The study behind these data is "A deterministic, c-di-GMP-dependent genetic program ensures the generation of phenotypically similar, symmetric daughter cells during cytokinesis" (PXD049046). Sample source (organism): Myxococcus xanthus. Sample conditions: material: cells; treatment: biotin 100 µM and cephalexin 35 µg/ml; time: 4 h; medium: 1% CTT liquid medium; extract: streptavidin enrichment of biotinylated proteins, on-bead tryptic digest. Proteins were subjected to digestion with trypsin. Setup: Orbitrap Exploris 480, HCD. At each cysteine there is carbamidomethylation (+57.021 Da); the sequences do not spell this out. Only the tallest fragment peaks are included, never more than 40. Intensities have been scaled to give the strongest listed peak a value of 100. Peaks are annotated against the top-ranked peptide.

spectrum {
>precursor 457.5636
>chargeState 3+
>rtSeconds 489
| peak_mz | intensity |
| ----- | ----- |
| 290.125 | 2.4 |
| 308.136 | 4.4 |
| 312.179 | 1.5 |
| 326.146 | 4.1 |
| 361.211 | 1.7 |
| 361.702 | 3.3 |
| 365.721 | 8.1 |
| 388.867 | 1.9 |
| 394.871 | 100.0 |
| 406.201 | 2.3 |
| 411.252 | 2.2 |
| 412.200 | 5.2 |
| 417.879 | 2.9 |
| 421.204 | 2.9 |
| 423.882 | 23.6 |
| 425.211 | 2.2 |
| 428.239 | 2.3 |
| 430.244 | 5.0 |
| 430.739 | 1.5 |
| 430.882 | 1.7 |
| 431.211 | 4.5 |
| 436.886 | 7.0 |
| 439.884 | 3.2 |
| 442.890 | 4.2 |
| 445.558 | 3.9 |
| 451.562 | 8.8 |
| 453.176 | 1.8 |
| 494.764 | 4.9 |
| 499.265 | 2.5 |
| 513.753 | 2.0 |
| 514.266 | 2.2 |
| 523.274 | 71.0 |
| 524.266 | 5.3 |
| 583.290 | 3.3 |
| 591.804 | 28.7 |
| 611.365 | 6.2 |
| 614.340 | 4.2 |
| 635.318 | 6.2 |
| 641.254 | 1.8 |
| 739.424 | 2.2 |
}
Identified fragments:
- y6++, 365.721
- y7++ +E, 430.244
- y8++ +E, 494.764
- y9++ +G, 523.274
- y10++ +H, 591.804
- y10+++, 394.871
- y11++ +S, 635.318
- y11+++, 423.882
- b3 +TSH, 326.146
- b6 +GEE, 641.254
- y3-NH3, 428.239
- y5-NH3, 614.340
- y9-H2O++, 514.266
- y10-NH3++, 583.290
- b3-H2O, 308.136
- precursor-H2O+++, 451.562
- int(HGEE), 453.176
Best match: TSHGEEVSVNRR (99%)
Matched intensity: 79%
Bonds covered: 6 of 11
Neutral mass: 1369.669 Da